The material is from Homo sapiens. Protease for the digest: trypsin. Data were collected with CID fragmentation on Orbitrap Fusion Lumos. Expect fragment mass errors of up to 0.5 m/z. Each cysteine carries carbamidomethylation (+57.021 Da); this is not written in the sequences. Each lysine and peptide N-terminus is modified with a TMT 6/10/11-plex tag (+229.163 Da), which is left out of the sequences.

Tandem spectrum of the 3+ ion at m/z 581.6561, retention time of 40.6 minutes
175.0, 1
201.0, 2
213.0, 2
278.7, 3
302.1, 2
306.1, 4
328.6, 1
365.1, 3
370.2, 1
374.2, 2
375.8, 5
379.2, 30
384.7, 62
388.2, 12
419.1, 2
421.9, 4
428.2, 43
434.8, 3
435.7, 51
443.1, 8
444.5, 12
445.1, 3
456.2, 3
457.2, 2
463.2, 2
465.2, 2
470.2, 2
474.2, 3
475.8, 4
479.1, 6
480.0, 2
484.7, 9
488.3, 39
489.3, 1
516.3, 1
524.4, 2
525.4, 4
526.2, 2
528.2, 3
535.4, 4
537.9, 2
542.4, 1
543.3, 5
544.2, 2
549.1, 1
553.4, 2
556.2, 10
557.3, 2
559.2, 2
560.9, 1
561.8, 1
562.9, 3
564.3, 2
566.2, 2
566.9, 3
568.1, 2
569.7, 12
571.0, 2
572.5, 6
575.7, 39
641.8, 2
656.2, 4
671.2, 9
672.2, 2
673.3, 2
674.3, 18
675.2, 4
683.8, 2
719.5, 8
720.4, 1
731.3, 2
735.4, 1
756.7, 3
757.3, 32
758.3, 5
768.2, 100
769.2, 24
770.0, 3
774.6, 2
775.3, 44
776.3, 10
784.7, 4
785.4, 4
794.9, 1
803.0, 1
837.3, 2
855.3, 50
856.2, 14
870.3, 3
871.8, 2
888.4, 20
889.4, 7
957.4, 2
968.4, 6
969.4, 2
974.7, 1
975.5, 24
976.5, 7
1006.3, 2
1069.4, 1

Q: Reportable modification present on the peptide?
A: None to report.

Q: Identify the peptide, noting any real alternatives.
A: LLSMTLSPDLHMR - 99%

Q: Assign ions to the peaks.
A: 278.7 = y4++ | 306.1 = y2 | 384.7 = y6++ | 388.2 = b5++ | 428.2 = a2 or y7++ | 435.7 = b6-H2O++ | 443.1 = y3 | 444.5 = b6++ | 456.2 = b2 | 479.1 = b7-H2O++ | 484.7 = y8++ | 488.3 = b7++ | 543.3 = b3 | 544.2 = b3 isotope | 556.2 = y4 | 557.3 = y4 isotope | 575.7 = precursor-H2O+++ | 671.2 = y5 | 672.2 = y5 isotope | 674.3 = b4 | 675.2 = b4 isotope | 719.5 = b11++ | 757.3 = b5-H2O | 758.3 = b5-H2O isotope | 768.2 = y6 | 769.2 = y6 isotope | 775.3 = b5 | 776.3 = b5 isotope | 855.3 = y7 | 856.2 = y7 isotope | 888.4 = b6 | 889.4 = b6 isotope | 968.4 = y8 | 969.4 = y8 isotope | 975.5 = b7 | 976.5 = b7 isotope